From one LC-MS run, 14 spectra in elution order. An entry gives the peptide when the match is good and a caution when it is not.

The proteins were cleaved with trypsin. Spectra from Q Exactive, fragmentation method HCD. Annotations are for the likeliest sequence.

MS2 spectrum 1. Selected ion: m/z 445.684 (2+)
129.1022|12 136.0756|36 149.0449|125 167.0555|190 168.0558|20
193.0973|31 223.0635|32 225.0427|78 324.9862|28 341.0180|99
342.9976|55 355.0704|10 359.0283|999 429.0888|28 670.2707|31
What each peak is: no ion series assigned
Best hit: not identified
Neutral mass: 889.353 Da

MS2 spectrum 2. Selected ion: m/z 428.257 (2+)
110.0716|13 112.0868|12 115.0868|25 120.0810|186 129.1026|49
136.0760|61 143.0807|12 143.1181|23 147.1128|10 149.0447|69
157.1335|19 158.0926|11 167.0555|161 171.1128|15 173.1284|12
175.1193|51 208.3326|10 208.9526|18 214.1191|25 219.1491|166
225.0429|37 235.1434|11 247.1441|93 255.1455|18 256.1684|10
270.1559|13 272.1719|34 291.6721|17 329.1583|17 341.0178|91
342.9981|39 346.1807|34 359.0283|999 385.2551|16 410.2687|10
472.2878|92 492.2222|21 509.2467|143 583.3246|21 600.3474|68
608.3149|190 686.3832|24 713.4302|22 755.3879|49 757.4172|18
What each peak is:
175.1193	y1 +R
272.1719	y2 +P
385.2551	y3 +L
472.2878	y4 +S
600.3474	y5 +Q
713.4302	y6 +I
143.0807	b2 +AA
256.1684	b3 +I
158.0926	y1-NH3
255.1455	y2-NH3
583.3246	y5-NH3
291.6721	y5-H2O 2+
115.0868	a2
112.0868	imm(R-NH3)
Best hit: AAIQSLPR
Assignment confidence: toss-up
Competing matches: AALQSIPR (toss-up)
Mass alone cannot separate the I and L versions.
Neutral mass: 854.499 Da

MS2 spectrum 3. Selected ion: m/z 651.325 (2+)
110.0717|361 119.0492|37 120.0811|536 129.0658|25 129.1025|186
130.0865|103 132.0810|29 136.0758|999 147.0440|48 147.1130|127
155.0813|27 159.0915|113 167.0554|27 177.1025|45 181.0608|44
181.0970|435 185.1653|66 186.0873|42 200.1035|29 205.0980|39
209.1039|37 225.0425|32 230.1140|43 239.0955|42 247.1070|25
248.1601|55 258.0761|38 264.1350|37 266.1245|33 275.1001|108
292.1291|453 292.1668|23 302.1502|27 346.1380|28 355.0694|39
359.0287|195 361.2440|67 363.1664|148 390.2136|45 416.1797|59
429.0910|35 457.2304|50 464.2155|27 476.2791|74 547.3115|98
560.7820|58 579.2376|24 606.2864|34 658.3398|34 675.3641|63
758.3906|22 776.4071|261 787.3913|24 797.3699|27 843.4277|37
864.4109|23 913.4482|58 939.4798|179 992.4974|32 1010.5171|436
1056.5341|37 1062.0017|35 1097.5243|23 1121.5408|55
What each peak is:
147.1130	y1 +K
248.1601	y2 +T
361.2440	y3 +L
547.3115	y5 +AD
675.3641	y6 +Q
776.4071	y7 +T
939.4798	y8 +Y
1010.5171	y9 +A
292.1291	b2 +YQ
363.1664	b3 +A
129.1025	y1-H2O
130.0865	y1-NH3
658.3398	y6-NH3
992.4974	y9-H2O
1121.5408	y10-NH3
560.7820	y10-H2O 2+
275.1001	b2-NH3
346.1380	b3-NH3
264.1350	a2
200.1035	QA internal
230.1140	TQ internal
416.1797	TQAD internal
464.2155	QAYT internal
136.0758	imm(Y)
Best hit: YQAYTQADLTK
Assignment confidence: near certain
Competing matches: -
Bonds covered: 8 of 10; Neutral mass: 1300.635 Da; Stretches of unproven order: Y1-Q2, A7-D8

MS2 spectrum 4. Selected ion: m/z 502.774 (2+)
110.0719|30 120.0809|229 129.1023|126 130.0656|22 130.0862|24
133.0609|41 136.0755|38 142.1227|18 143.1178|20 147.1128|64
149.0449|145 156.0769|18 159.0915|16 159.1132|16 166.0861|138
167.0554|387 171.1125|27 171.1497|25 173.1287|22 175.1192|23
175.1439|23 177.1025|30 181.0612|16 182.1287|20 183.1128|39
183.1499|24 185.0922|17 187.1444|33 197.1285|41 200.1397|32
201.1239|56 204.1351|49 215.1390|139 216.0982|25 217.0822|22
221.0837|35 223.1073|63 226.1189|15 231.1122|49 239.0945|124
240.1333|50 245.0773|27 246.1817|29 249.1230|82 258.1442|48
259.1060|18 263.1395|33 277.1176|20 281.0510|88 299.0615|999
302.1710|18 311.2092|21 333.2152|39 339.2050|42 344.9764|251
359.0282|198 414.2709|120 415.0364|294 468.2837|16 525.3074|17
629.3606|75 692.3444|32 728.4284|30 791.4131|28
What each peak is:
147.1128	y1 +K
204.1351	y2 +G
414.2709	y4 +PI
629.3606	y6 +SQ
728.4284	y7 +V
277.1176	b2 +EF
129.1023	y1-H2O
130.0862	y1-NH3
525.3074	y5-NH3
259.1060	b2-H2O
249.1230	a2
120.0809	imm(F)
Best hit: EFVSQPIGK
Assignment confidence: near certain
Competing matches: -
Bonds covered: 5 of 8; Neutral mass: 1003.533 Da; Stretches of unproven order: E1-F2, S4-Q5, P6-I7

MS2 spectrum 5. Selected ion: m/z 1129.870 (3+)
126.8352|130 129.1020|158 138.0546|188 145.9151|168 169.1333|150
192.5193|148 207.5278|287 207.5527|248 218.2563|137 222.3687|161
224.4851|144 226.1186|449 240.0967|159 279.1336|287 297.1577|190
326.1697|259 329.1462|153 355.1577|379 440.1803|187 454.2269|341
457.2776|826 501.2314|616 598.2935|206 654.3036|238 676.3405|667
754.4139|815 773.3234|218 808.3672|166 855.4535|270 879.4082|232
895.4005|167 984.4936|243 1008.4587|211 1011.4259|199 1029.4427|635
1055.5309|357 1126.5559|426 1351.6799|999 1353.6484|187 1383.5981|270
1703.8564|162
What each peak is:
457.2776	y5
754.4139	y8 +PAE
855.4535	y9 +T
984.4936	y10 +E
1055.5309	y11 +A
1126.5559	y12 +A
1351.6799	y14 +PQ
676.3405	y14 2+
773.3234	b6
1029.4427	b8 +QQ
1383.5981	b11 +PEQ
129.1020	y1-H2O
1011.4259	b8-H2O
226.1186	QP internal
326.1697	PVE internal
329.1462	EQA internal
355.1577	QPE internal
454.2269	EQPV internal
654.3036	PVEQAE internal
Best hit: EKEEEQQQPEQPVEQAEPQAAETPAEPAAAK
Assignment confidence: very likely
Competing matches: -
Bonds covered: 10 of 30; Neutral mass: 3386.588 Da; Stretches of unproven order: E1-Q6, P9-Q11, P12-E17, P18-Q19, P24-E26, P27-K31

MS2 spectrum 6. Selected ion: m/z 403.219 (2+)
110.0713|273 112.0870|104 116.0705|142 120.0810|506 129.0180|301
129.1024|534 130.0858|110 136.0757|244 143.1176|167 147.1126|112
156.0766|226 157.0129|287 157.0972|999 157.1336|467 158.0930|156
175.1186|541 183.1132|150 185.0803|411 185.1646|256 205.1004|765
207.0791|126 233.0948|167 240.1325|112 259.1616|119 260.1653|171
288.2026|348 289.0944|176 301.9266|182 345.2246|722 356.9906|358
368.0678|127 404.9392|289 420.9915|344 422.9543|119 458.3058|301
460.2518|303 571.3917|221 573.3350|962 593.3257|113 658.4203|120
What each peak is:
175.1186	y1 +R
288.2026	y2 +I
345.2246	y3 +G
460.2518	y4 +D
573.3350	y5 +L
233.0948	b2 +TM
158.0930	y1-NH3
205.1004	a2
112.0870	imm(R-NH3)
Best hit: TMLDGIR
Assignment confidence: very likely
Competing matches: -
Bonds covered: 5 of 6; Neutral mass: 804.423 Da; Stretches of unproven order: T1-M2

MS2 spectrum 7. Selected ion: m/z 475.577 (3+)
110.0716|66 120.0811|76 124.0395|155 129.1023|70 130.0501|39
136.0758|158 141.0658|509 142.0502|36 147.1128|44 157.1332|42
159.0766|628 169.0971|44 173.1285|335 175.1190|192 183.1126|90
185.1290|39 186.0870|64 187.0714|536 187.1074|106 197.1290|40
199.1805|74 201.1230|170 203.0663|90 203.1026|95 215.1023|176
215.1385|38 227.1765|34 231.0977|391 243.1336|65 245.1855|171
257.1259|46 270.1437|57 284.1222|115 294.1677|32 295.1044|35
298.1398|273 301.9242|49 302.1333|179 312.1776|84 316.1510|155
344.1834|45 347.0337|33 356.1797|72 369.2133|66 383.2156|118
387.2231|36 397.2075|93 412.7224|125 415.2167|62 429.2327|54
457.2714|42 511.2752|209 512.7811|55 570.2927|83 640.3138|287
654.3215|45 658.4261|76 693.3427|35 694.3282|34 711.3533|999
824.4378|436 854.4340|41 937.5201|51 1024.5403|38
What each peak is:
175.1190	y1 +R
312.1776	y2 +H
383.2156	y3 +A
511.2752	y4 +Q
640.3138	y5 +E
711.3533	y6 +A
356.1797	y6 2+
824.4378	y7 +I
412.7224	y7 2+
937.5201	y8 +L
512.7811	y9 2+ +S
570.2927	y10 2+ +D
187.0714	b2 +GE
294.1677	y2-H2O
693.3427	y6-H2O
694.3282	y6-NH3
159.0766	a2
157.1332	IA-CO internal
173.1285	SL-CO internal
183.1126	SL-H2O internal
185.1290	IA internal
187.1074	VD-CO internal
199.1805	LI-CO internal
201.1230	SL internal
203.0663	DS internal
215.1023	VD internal
227.1765	LI internal
284.1222	VDS-H2O internal
298.1398	DSL-H2O internal
302.1333	VDS internal
316.1510	DSL internal
415.2167	VDSL internal
429.2327	DSLI internal
110.0716	imm(H)
Best hit: GEVDSLIAEQAHR
Assignment confidence: near certain
Competing matches: -
Bonds covered: 11 of 12; Neutral mass: 1423.709 Da; Stretches of unproven order: G1-E2

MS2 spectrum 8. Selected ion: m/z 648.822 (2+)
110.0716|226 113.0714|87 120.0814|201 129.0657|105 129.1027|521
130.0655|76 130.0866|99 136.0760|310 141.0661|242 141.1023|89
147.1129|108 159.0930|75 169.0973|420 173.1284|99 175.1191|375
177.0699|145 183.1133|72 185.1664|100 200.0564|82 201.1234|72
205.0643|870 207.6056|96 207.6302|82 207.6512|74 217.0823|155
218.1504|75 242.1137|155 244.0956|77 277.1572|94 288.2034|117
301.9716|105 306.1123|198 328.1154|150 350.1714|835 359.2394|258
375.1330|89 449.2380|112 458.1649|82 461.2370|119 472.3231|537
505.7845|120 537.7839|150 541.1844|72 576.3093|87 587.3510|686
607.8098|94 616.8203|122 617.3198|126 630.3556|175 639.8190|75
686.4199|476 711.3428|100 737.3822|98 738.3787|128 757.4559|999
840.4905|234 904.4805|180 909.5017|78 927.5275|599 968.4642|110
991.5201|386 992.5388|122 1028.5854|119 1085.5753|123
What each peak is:
175.1191	y1 +R
288.2034	y2 +L
359.2394	y3 +A
472.3231	y4 +I
587.3510	y5 +D
686.4199	y6 +V
757.4559	y7 +A
991.5201	y9 +SM(ox)
205.0643	b2 +M(ox)G
306.1123	b3 +T
840.4905	y8-CH4SO
927.5275	y9-CH4SO
537.7839	y10-H2O 2+
141.0661	b2-CH4SO
242.1137	b3-CH4SO
375.1330	b4-H2O
177.0699	a2
616.8203	p-CH4SO 2+
639.8190	p-H2O 2+
617.3198	p-CH4SO 2+ M+1
Best hit: M(ox)GTSM(ox)AVDIALR
Assignment confidence: near certain
Competing matches: -
Bonds covered: 9 of 11; Neutral mass: 1295.629 Da; Stretches of unproven order: M1-G2, S4-M5

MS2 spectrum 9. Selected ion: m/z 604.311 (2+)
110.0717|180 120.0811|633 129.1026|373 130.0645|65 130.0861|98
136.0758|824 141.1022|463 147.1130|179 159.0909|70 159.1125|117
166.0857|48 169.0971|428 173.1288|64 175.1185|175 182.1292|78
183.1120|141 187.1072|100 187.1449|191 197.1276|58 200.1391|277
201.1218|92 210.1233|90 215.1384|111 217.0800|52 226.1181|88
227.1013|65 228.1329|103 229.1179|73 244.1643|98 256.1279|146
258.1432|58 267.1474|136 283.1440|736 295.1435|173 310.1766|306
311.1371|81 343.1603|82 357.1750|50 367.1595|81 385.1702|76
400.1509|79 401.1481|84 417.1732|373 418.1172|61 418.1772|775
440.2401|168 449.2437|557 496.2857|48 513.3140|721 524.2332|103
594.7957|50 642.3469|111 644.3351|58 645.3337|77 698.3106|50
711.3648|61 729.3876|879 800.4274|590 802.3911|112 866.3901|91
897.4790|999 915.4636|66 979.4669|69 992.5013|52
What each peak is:
175.1185	y1 +R
513.3140	y4 +PQL
642.3469	y5 +E
729.3876	y6 +S
800.4274	y7 +A
897.4790	y8 +P
449.2437	y8 2+
311.1371	b2 +YF
496.2857	y4-NH3
440.2401	y8-H2O 2+
283.1440	a2
141.1022	PA-CO internal
169.0971	PA internal
217.0800	SE internal
226.1181	PQ internal
227.1013	EP internal
256.1279	PAS internal
385.1702	PASE internal
120.0811	imm(F)
136.0758	imm(Y)
Best hit: YFPASEPQLR
Assignment confidence: very likely
Competing matches: -
Bonds covered: 6 of 9; Neutral mass: 1206.607 Da; Stretches of unproven order: Y1-F2, P7-L9

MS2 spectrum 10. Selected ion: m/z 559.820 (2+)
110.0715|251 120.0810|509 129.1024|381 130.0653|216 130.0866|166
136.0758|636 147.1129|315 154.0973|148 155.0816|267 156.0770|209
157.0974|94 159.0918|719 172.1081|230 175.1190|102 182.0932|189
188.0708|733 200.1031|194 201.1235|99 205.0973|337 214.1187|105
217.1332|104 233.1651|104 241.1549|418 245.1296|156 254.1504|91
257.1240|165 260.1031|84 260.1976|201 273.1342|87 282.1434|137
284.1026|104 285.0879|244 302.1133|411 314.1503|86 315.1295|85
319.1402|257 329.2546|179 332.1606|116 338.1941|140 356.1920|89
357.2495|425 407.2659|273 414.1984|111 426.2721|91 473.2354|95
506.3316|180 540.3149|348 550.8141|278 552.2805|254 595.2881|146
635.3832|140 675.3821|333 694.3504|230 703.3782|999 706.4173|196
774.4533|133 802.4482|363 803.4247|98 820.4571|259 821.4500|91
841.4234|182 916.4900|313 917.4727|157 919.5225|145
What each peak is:
147.1129	y1 +K
260.1976	y2 +L
407.2659	y3 +F
506.3316	y4 +V
635.3832	y5 +E
706.4173	y6 +A
820.4571	y7 +N
919.5225	y8 +V
200.1031	b2 +QA
129.1024	y1-H2O
130.0866	y1-NH3
802.4482	y7-H2O
803.4247	y7-NH3
182.0932	b2-H2O
282.1434	b3-NH3
595.2881	b6-H2O
694.3504	b7-H2O
841.4234	b8-H2O
172.1081	a2
550.8141	p-H2O 2+
315.1295	NAE internal
356.1920	AVNA internal
414.1984	VNAE internal
120.0810	imm(F)
Best hit: QAVNAEVFLK
Assignment confidence: very likely
Competing matches: -
Bonds covered: 8 of 9; Neutral mass: 1117.625 Da; Stretches of unproven order: Q1-A2

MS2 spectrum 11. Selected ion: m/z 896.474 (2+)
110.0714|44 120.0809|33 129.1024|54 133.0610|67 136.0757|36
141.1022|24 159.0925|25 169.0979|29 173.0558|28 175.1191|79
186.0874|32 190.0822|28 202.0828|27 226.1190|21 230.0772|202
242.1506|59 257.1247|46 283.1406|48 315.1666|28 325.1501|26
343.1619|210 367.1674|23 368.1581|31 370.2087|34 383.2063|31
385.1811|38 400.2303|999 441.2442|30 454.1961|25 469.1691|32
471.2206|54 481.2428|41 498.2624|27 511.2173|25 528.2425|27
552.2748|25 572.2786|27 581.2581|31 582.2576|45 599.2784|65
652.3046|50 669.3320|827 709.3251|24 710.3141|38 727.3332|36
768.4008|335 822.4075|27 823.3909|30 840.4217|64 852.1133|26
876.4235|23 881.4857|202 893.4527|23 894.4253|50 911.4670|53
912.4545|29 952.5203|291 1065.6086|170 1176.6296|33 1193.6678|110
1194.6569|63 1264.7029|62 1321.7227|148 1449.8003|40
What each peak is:
175.1191	y1 +R
400.2303	y3 +PQ
572.2786	y5 +GD
669.3320	y6 +P
768.4008	y7 +V
881.4857	y8 +I
441.2442	y8 2+
952.5203	y9 +A
1065.6086	y10 +L
1193.6678	y11 +Q
1264.7029	y12 +A
1321.7227	y13 +G
230.0772	b2 +ND
343.1619	b3 +L
471.2206	b4 +Q
528.2425	b5 +G
599.2784	b6 +A
727.3332	b7 +Q
840.4217	b8 +L
911.4670	b9 +A
383.2063	y3-NH3
652.3046	y6-NH3
1176.6296	y11-NH3
325.1501	b3-H2O
454.1961	b4-NH3
511.2173	b5-NH3
582.2576	b6-NH3
709.3251	b7-H2O
710.3141	b7-NH3
822.4075	b8-H2O
823.3909	b8-NH3
893.4527	b9-H2O
894.4253	b9-NH3
202.0828	a2
315.1666	a3
173.0558	GD internal
186.0874	QG internal
226.1190	PQ internal
242.1506	LQ internal
257.1247	QGA internal
370.2087	LQGA internal
385.1811	QGAQ internal
Best hit: NDLQGAQLAIVPGDPQR
Assignment confidence: near certain
Competing matches: -
Bonds covered: 13 of 16; Neutral mass: 1790.933 Da; Stretches of unproven order: N1-D2, G13-D14, P15-Q16

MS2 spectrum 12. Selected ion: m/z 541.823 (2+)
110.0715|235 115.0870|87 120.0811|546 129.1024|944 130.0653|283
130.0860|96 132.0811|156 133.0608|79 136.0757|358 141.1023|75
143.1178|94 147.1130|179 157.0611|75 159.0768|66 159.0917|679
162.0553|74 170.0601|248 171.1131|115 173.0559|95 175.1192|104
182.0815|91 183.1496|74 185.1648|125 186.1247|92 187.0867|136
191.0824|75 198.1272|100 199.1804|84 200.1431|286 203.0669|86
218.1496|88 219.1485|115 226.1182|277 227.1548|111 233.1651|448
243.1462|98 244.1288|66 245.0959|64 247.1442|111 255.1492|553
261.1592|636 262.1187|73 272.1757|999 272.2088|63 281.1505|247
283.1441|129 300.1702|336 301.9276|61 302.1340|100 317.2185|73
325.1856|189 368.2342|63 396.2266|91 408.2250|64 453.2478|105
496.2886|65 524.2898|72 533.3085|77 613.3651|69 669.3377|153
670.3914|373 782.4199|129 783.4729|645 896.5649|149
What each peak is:
147.1130	y1 +K
218.1496	y2 +A
317.2185	y3 +V
613.3651	y6 +APQ
670.3914	y7 +G
783.4729	y8 +L
896.5649	y9 +L
300.1702	b2 +WL
129.1024	y1-H2O
130.0860	y1-NH3
272.1757	a2
533.3085	p-NH3 2+
226.1182	GAP internal
325.1856	PQV internal
396.2266	APQV internal
159.0917	imm(W)
Best hit: WLLGAPQVAK
Assignment confidence: near certain
Competing matches: -
Bonds covered: 7 of 9; Neutral mass: 1081.631 Da; Stretches of unproven order: A5-Q7
Further peaks fit a co-eluting peptide: SDVLFNFNK [z=2] - b2 203.0669, b3 302.1340, y3 408.2250, y5 669.3377, y6 782.4199

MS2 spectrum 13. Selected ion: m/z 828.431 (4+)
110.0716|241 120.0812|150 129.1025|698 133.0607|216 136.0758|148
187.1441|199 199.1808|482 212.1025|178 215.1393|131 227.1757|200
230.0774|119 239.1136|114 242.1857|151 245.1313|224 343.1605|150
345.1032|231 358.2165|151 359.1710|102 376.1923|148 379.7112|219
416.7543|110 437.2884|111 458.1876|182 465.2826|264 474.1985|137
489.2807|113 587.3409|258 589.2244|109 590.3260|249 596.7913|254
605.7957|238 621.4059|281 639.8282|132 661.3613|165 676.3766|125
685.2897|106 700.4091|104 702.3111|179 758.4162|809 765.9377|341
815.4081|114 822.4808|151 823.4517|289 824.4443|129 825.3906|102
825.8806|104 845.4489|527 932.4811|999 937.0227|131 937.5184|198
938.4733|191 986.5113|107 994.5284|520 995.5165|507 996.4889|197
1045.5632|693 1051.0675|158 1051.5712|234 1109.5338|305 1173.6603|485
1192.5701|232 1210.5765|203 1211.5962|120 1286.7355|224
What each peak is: no ion series assigned
Best hit: none found
Neutral mass: 3309.695 Da

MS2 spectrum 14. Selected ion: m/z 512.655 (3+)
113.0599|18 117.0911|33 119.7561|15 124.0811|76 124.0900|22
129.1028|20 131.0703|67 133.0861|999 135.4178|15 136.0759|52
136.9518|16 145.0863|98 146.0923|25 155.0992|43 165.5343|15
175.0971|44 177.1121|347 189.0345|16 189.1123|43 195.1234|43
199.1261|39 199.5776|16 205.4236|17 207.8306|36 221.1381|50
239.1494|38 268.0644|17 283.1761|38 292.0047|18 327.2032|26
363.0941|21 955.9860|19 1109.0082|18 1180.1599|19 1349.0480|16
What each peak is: no ion series assigned
Best hit: none found
Neutral mass: 1534.943 Da